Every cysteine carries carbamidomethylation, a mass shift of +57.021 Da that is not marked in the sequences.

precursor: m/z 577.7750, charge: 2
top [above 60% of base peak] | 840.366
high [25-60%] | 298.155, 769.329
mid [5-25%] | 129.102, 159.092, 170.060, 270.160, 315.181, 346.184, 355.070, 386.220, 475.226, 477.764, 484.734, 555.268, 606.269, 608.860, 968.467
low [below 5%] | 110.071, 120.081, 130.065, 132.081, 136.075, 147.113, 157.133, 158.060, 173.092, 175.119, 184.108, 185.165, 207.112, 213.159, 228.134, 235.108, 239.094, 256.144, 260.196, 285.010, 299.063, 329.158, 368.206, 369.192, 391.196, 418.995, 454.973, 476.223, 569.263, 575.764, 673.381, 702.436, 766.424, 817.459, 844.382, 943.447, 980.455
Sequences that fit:
1. WKAYMENGR (99%)
Molecular formula: C51H75N15O14S
Monoisotopic mass: 1153.5339 Da
Mass error: +1.4 ppm
Cleavages seen: 7 of 8
From protein: Xaa-Arg dipeptidase (PM20D2, Q8IYS1)
Peak annotations: 840.366: y7 | 769.329: y6 | 298.155: b2-NH3 | 159.092: Imm-W | 606.269: y5 | 484.734: y8²⁺ | 968.467: y8 | 346.184: y3 | 315.181: b2 | 386.220: b3 | 475.226: y4 | 175.119: y1 | 569.263: p-NH3²⁺ | 476.223: y8-NH3²⁺ | 136.075: Imm-Y | 369.192: b3-NH3 | 235.108: int(AY) | 329.158: y3-NH3 | 207.112: int(AY-CO) | 368.206: b3-H2O

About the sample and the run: This sample is of Homo sapiens origin. MS/MS fragmentation: HCD.